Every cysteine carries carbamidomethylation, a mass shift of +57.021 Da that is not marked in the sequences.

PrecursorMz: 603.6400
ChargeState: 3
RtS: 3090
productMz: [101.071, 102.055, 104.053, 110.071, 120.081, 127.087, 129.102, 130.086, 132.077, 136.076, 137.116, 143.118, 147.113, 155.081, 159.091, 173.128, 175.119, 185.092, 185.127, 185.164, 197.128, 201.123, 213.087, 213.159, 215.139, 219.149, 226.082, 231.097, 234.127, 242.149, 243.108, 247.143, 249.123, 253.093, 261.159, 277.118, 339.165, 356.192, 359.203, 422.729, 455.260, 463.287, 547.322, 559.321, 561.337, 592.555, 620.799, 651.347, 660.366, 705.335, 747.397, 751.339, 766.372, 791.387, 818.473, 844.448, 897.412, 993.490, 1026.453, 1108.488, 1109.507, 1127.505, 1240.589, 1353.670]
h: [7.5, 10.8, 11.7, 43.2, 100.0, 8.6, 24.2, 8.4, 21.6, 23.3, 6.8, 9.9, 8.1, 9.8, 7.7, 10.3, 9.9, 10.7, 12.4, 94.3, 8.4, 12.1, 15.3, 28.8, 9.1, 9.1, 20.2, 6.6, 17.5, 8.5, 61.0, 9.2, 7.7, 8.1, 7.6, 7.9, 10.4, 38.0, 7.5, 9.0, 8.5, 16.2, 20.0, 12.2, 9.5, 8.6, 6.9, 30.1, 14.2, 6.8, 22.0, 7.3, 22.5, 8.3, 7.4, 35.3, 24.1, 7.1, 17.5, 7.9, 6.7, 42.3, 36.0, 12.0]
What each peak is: 147.113 is y1, 463.287 is y4, 651.347 is y6, 766.372 is y7, 897.412 is y8, 1026.453 is y9, 1127.505 is y10, 1240.589 is y11, 620.799 is y11^2+, 1353.670 is y12, 213.159 is b2, 129.102 is y1-18, 130.086 is y1-17, 185.164 is a2, 101.071 is imm. Q, 102.055 is imm. E, 104.053 is imm. M
Top candidate: VIN[Deamidated]QILTEMDGMSTKK (45%); or VINQILTEMDGMSTKK as its M+1 isotope (30%); or VINQ[Deamidated]ILTEMDGMSTKK (20%)
From protein: Transitional endoplasmic reticulum ATPase (VCP, P55072)
Residues: 600-615
Measured neutral mass: 1807.898 Da

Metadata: Sample from Homo sapiens. Experimental condition: strain: HEK293; material: cells; extract: total proteome; method: SILAC labelling; fraction: 14. Cleaved with trypsin. Fragment ions were generated by HCD.